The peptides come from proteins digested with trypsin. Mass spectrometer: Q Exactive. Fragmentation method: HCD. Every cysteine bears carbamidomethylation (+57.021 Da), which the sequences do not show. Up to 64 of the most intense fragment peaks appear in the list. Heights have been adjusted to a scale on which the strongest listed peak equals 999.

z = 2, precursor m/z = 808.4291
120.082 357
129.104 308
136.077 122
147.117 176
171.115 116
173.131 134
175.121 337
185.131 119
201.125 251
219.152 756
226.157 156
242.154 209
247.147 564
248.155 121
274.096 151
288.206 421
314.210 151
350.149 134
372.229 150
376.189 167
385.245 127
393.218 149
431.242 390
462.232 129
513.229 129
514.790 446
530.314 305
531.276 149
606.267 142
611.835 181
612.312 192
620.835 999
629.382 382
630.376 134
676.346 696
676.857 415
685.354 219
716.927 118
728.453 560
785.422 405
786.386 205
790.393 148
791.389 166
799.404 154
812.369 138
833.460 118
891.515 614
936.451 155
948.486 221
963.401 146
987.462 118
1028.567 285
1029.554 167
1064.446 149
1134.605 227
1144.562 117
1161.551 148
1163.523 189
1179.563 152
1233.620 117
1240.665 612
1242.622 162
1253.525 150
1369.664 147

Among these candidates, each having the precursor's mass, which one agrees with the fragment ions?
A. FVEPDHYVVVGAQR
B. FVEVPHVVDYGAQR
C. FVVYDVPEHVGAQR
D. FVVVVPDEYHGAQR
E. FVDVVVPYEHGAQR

Answer: A (FVEPDHYVVVGAQR).

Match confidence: near certain, 99%
Fragment annotation: immonium F = 120.082 | immonium Y = 136.077 | y1 = 175.121 | a2 = 219.152 | b2 = 247.147 | PDH internal = 350.149 | b3 = 376.189 | y4 = 431.242 | y9^2 = 514.790 | y5 = 530.314 | y11-H2O^2 = 611.835 | y11-NH3^2 = 612.312 | y11^2 = 620.835 | y6 = 629.382 | y12-H2O^2 = 676.346 | y12^2 = 685.354 | y7 = 728.453 | prec-H2O^2 = 799.404 | y8 = 891.515 | b8 = 987.462 | y9 = 1028.567 | y11 = 1240.665 | b11 = 1242.622